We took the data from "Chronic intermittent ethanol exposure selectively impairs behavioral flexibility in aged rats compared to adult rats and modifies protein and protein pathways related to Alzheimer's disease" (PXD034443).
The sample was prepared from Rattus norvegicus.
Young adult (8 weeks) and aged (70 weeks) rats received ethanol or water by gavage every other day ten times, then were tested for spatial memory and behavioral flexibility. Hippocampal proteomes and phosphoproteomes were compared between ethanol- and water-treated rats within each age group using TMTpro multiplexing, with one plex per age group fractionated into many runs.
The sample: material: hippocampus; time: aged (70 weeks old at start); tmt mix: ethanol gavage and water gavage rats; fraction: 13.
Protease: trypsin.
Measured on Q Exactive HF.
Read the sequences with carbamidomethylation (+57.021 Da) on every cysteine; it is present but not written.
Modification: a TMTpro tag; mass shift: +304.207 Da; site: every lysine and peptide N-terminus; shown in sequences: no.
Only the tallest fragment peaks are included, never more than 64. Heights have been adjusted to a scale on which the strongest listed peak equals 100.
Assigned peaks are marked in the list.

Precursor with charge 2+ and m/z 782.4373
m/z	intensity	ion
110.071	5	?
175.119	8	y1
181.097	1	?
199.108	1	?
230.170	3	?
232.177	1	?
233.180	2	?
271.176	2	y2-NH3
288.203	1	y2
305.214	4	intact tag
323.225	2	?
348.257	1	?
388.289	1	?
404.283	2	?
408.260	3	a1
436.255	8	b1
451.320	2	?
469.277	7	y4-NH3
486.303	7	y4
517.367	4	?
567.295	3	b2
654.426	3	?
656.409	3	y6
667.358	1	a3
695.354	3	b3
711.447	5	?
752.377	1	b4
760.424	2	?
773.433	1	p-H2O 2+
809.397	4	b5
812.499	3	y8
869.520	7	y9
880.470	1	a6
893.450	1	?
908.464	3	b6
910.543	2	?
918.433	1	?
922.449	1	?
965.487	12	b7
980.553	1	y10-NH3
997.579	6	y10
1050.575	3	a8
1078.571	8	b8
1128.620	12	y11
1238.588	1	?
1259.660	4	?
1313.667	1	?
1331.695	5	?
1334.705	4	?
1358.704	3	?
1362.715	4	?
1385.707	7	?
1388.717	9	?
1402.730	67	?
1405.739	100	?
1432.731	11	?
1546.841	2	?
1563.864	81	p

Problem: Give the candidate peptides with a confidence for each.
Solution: {"MMQGGVGIPTIR": "99%"}

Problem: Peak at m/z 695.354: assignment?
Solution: Assignment for m/z 695.354: b3, i.e. the first 3 residues (MMQ), charge 1+.

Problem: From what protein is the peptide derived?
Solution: Casein kinase I isoform delta (Csnk1d, Q06486), residues 58 to 69.